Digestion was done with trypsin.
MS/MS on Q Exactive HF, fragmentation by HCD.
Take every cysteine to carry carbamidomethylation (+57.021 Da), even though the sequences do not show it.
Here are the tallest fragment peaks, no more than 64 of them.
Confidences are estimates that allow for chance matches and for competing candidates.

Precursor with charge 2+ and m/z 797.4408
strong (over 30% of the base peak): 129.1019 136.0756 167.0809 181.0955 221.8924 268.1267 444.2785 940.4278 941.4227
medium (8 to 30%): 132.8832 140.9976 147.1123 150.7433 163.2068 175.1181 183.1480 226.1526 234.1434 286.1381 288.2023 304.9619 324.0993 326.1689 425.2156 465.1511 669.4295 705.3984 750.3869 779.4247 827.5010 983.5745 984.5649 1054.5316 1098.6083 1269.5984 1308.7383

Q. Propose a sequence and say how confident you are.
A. PSTPLDGVGTPKPLSK
Estimated probability: 99%

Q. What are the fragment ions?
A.
y4	444.2785
b2-18	167.0809
y1-18	129.1019
b3-18	268.1267
y13	1308.7383
y2	234.1434
y10	983.5745
b3	286.1381
y11	1098.6083
y14^2+	705.3984
y6	669.4295
y8	827.5010
internal PLD	326.1689
y1	147.1123

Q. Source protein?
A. Anaphase-promoting complex subunit 1 (Anapc1, P53995), residues 528 to 543.

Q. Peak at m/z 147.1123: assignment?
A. The peak at m/z 147.1123 is assigned to y1, which represents the last residue (K), charge 1+.

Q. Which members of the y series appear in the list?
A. y1, y2, y4, y6, y8, y10, y11, y13 and y14.